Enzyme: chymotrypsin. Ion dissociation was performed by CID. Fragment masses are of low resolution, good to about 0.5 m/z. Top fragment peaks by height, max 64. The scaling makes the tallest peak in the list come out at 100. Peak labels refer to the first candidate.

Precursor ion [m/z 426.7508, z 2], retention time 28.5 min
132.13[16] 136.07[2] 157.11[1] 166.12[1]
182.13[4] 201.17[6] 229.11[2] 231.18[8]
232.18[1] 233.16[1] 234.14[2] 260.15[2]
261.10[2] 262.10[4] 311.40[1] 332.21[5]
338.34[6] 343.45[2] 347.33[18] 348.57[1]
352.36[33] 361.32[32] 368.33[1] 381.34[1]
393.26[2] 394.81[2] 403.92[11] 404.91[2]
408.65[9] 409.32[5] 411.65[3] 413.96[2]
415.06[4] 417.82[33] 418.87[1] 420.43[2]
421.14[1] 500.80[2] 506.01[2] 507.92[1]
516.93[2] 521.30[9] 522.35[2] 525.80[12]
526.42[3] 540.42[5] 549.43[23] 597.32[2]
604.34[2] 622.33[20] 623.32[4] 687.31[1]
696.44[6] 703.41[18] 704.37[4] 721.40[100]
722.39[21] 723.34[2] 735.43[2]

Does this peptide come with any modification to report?
None.

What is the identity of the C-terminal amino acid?
Leucine or isoleucine, i.e. L/I.

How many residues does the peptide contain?
9 residues in total.

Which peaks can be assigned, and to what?
y1 at 132.13 | y2 at 231.18 | y3 at 332.21 | b8-18(2+) at 352.36 | b8(2+) at 361.32 | p-18(2+) at 417.82 | b6 at 521.30 | b6 isotope at 522.35 | b7-18 at 604.34 | b7 at 622.33 | b7 isotope at 623.32 | y7 at 696.44 | b8-18 at 703.41 | b8-18 isotope at 704.37 | b8 at 721.40 | b8 isotope at 722.39

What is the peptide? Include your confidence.
GVVHGATVL - high

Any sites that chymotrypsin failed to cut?
No.

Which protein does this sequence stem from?
Angiotensinogen (AGT, P01019), residues 117 to 125.

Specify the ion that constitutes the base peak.
m/z 721.40, ion b8, the first 8 residues (GVVHGATV), charge 1+.